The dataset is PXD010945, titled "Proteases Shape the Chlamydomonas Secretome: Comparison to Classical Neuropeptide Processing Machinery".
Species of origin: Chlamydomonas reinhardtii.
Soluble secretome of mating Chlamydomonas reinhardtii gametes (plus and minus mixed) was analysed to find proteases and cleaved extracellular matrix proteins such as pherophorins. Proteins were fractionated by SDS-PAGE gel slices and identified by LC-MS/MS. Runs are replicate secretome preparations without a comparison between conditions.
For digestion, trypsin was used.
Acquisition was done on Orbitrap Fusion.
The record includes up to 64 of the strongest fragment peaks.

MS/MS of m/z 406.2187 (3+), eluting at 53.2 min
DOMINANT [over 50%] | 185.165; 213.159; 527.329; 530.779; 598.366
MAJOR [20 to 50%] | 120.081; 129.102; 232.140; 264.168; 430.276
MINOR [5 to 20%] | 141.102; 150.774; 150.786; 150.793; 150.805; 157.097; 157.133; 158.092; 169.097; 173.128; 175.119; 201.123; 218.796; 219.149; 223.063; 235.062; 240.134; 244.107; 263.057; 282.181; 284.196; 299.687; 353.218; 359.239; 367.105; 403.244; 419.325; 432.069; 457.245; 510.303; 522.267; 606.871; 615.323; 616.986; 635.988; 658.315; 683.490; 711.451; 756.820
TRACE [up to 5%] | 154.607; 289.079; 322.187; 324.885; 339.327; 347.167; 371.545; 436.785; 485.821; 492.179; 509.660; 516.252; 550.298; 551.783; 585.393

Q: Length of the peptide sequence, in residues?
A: Number of residues: 11.

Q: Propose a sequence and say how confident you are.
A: GVFVRPDVDGR (very strong)

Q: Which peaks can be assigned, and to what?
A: 530.779 [y9^2], 232.140 [y2], 129.102 [a2], 120.081 [immonium F], 175.119 [y1], 457.245 [y8^2], 658.315 [y6], 403.244 [int FVR], 158.092 [y1-NH3], 522.267 [y9-NH3^2], 157.097 [b2], 347.167 [y3]

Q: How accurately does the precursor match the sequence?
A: A theoretical m/z of 406.2193 puts the error at -1.4 ppm.

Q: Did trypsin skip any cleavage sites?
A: None were missed.

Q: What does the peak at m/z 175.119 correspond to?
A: Peak m/z 175.119 -> y1: the last residue (R), charge 1+.

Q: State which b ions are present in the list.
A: b2.